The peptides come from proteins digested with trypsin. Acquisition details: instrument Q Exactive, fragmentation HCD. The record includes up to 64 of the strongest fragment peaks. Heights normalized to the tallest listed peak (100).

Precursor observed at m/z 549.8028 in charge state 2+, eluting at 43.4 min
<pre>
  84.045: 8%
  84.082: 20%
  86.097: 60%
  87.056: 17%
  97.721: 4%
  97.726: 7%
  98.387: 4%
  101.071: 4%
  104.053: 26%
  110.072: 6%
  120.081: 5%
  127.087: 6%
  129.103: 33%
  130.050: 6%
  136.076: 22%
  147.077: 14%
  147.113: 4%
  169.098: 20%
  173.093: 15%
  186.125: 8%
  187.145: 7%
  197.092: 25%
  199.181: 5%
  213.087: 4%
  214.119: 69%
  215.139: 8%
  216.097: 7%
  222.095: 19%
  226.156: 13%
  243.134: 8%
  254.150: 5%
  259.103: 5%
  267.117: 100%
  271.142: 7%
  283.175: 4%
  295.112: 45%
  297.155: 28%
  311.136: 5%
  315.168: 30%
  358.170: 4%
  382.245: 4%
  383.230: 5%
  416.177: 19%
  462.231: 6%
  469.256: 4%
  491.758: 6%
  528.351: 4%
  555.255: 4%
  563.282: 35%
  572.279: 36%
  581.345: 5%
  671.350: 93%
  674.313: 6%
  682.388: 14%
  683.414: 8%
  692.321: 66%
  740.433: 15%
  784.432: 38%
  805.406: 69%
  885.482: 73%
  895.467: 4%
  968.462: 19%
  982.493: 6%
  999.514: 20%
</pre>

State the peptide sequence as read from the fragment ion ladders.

The precursor's neutral mass is 1097.591 Da, given m/z 549.8028 and charge 2+.

y ladder, starting at 19.018 for water plus a proton, read from the C-terminus:
y1 147.077: +128.059 = Q
y 416.177: +269.100 = a gap that this step does not resolve
y 572.279: +156.102 = R
y 671.350: +99.071 = V
y 784.432: +113.082 = L/I
y 885.482: +101.050 = T
y 999.514: +114.032 = N
Subtracting the last y ion from MH+: 99.08 = V

b ions, from the N-terminus, starting at a proton (1.007):
b2 214.119: +213.112 = a gap that fits G + R, or N + V (order open)
b3 315.168: +101.049 = T
b 683.414: +368.246 = a gap that this step does not resolve

Putting the steps together: VNTLVR(269.100 Da)Q. This is not a full sequence. Read L as L or I.

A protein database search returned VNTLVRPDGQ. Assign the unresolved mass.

269.100 = PDG (calculated 269.101)
The whole peptide comes to 1097.583 Da, against 1097.591 measured.

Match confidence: almost certain, 99%
Fragment ions: imm Q-NH3 (84.045), imm L/I (86.097), imm N (87.056), imm Q (101.071), y1-NH3 (130.050), y1 (147.077), a2 (186.125), internal TL-CO (187.145), b2-NH3 (197.092), internal PD (213.087), b2 (214.119), internal TL (215.139), internal NT (216.097), b3-H2O (297.155), b3 (315.168), y4 (416.177), y9-NH3++ (491.758), y5-NH3 (555.255), y5 (572.279), y6 (671.350), b6 (683.414), y7 (784.432), y8 (885.482), y9-NH3 (982.493), y9 (999.514)